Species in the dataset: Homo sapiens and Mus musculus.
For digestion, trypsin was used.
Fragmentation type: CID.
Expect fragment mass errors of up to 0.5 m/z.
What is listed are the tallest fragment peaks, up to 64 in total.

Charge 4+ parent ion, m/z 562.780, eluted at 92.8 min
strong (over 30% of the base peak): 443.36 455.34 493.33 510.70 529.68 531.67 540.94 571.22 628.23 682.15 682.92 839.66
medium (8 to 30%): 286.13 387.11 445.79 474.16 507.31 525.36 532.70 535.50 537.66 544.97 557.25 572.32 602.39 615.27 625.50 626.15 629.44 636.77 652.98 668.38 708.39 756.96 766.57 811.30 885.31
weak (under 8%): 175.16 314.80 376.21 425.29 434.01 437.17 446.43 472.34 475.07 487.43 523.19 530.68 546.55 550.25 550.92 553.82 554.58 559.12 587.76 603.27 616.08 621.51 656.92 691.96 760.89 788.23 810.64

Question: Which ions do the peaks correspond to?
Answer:
y8 2+ 443.36
b11 3+ 540.94
b9 2+ 682.15
y6 628.23
b9 3+ 455.34
y5 571.22
b12 2+ 839.66
y5 2+ 286.13
b11 2+ 811.30
y5 iso1 572.32
b8 2+ 602.39
y8 885.31
y4 474.16
y14 3+ or b2 544.97
b7 2+ 537.66
y13 3+ 507.31
y3 387.11
y9 2+ 523.19
y10 2+ 587.76
y1 175.16
y7 788.23

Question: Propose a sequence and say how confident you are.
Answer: [+229.1629]-WEALHAHEC[+57.0215]PC[+57.0215]GPSLVR (0.99)

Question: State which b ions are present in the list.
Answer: b7, b8, b9, b11 and b12.

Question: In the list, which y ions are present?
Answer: y1, y3, y4, y5, y6, y7, y8, y9, y10 and y13.

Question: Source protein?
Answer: Holocytochrome c-type synthase (Hccs, P53702, Mus musculus), residues 172 to 188.